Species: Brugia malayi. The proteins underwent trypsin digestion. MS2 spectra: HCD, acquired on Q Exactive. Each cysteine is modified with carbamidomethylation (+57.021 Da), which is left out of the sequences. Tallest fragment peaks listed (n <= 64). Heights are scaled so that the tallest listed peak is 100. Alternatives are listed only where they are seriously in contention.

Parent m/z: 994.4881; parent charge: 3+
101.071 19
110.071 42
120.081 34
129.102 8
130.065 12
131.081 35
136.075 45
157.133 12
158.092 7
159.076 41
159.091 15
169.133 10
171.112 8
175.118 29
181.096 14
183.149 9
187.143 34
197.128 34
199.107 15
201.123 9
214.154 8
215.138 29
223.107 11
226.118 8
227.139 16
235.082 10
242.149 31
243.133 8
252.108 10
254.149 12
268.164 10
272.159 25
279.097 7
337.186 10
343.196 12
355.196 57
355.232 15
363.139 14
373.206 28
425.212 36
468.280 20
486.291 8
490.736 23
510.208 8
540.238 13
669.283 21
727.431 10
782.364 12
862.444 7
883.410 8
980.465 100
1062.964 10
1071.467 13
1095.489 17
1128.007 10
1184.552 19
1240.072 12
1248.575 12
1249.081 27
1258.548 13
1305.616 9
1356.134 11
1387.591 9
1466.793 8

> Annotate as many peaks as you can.
175.118 is y_1+ | 425.212 is y_3+ | 540.238 is y_4+ | 669.283 is y_5+ | 782.364 is y_6+ | 883.410 is y_7+ | 980.465 is y_8+ | 490.736 is y_8++ | 1095.489 is y_9+ | 1258.548 is y_10+ | 1387.591 is y_11+ | 1071.467 is y_17++ | 1128.007 is y_18++ | 1184.552 is y_19++ | 1248.575 is y_20++ | 159.076 is b_2+ | 272.159 is b_3+ | 373.206 is b_4+ | 486.291 is b_5+ | 727.431 is b_7+ | 862.444 is b_15++ | 158.092 is y_1-NH3+ | 1062.964 is y_17-NH3++ | 1240.072 is y_20-NH3++ | 254.149 is b_3-H2O+ | 355.196 is b_4-H2O+ | 468.280 is b_5-H2O+ | 131.081 is a_2+ | 171.112 is internal PT-CO | 181.096 is internal PT-H2O | 187.143 is internal LT-CO | 197.128 is internal LT-H2O | 199.107 is internal PT | 214.154 is internal IQ-CO | 215.138 is internal LT | 242.149 is internal IQ | 243.133 is internal IE | 252.108 is internal NH | 279.097 is internal YD | 343.196 is internal TIQ | 355.232 is internal IQL | 101.071 is Imm-Q | 110.071 is Imm-H | 120.081 is Imm-F | 136.075 is Imm-Y | 1249.081 is y_20++ M+1

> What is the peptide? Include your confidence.
SALTIQLIQNHFVEEYDPTIEDSYR
ID confidence: firm

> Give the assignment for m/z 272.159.
Ion b_3+ is the peak at m/z 272.159: the first 3 residues (SAL), charge 1+.

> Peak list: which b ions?
b2, b3, b4, b5, b7 and b15.

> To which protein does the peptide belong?
small monomeric GTPase (bma-let-60, A0A0K0J2J0), residues 17 to 41.